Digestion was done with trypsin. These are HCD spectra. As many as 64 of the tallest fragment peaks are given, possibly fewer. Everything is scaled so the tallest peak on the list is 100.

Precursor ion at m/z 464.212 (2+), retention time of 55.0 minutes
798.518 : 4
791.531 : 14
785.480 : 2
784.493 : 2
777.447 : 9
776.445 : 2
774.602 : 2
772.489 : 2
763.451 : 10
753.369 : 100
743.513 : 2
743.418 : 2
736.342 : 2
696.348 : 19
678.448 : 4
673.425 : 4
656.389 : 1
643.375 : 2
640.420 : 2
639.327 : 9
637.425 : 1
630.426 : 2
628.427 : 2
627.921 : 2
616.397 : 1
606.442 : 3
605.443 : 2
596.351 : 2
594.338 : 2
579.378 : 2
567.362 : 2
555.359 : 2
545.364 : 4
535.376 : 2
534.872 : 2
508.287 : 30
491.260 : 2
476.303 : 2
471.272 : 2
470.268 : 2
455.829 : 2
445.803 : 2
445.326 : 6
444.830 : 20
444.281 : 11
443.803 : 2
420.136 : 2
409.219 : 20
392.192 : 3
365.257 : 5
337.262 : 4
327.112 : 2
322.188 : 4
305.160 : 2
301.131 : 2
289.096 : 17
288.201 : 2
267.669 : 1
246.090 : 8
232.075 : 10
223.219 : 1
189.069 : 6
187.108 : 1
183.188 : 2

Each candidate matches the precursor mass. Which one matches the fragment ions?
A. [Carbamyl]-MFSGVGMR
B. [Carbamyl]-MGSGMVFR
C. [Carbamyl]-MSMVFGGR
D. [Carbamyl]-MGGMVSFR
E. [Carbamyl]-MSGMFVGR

Option D, [Carbamyl]-MGGMVSFR.

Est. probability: 99%
What each peak is: {"187.108": "internal VS", "189.069": "internal GM", "232.075": "b2", "246.090": "internal GGM", "289.096": "b3", "305.160": "y2-NH3", "322.188": "y2", "392.192": "y3-NH3", "409.219": "y3", "420.136": "b4", "491.260": "y4-NH3", "508.287": "y4", "639.327": "y5", "696.348": "y6", "736.342": "y7-NH3", "753.369": "y7"}